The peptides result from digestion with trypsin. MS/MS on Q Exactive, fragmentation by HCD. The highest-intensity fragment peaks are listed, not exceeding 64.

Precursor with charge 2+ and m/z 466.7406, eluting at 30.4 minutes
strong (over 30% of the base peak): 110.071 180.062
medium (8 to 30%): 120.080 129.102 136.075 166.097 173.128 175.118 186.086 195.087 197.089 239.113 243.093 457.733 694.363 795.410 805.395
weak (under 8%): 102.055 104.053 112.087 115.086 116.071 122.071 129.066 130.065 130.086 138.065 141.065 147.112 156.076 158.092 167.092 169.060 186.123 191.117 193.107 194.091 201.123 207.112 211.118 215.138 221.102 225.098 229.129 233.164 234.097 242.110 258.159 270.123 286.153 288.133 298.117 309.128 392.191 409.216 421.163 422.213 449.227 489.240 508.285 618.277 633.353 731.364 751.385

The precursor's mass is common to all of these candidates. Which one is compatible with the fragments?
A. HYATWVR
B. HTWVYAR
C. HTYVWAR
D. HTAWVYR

Answer B: HTWVYAR. The number of matched b and y ions is 2 for A, 6 for B, 4 for C and 4 for D.

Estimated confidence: 99%
Annotation:
- 110.071: immonium H
- 112.087: immonium R-NH3
- 136.075: immonium Y
- 158.092: y1-NH3
- 175.118: y1
- 211.118: a2
- 221.102: b2-H2O
- 229.129: y2-NH3
- 239.113: b2
- 258.159: int. WV-CO
- 270.123: int. TW-H2O
- 286.153: int. WV
- 288.133: int. TW
- 392.191: y3-NH3
- 409.216: y3
- 457.733: p-H2O++
- 508.285: y4
- 694.363: y5
- 795.410: y6